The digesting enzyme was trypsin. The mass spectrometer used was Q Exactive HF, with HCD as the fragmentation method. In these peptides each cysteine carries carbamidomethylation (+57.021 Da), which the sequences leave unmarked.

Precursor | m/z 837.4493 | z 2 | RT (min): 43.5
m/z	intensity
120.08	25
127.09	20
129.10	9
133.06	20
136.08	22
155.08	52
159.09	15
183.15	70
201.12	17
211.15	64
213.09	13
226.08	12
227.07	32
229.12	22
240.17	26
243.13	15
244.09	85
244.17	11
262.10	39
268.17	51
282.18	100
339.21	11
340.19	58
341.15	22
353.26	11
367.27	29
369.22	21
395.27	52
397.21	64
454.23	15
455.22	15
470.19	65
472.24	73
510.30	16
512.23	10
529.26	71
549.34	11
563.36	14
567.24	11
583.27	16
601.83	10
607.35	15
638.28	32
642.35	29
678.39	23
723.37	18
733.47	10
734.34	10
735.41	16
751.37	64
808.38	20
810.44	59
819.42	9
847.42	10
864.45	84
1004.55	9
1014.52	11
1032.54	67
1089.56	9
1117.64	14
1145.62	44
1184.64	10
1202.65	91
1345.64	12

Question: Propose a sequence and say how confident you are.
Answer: PLALPDQEPALGPLEN - 0.99

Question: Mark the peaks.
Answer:
* 127.09 = internal GP-CO
* 133.06 = y1
* 155.08 = internal GP
* 183.15 = a2
* 211.15 = b2
* 213.09 = internal PD
* 243.13 = internal LE
* 244.09 = y2-H2O
* 262.10 = y2
* 268.17 = internal LGP
* 282.18 = b3
* 339.21 = internal PALG
* 340.19 = internal PLE
* 341.15 = internal PDQ
* 367.27 = a4
* 395.27 = b4
* 397.21 = internal ALPD
* 454.23 = y4-H2O
* 455.22 = y4-NH3
* 470.19 = internal PDQE
* 472.24 = y4
* 512.23 = y5-NH3
* 529.26 = y5
* 549.34 = internal PALGPL
* 567.24 = internal PDQEP
* 607.35 = b6
* 638.28 = internal PDQEPA
* 642.35 = y6
* 735.41 = b7
* 810.44 = y8
* 847.42 = b8-NH3
* 864.45 = b8
* 1004.55 = a10
* 1014.52 = b10-H2O
* 1032.54 = b10
* 1117.64 = a11
* 1145.62 = b11
* 1184.64 = b12-H2O
* 1202.65 = b12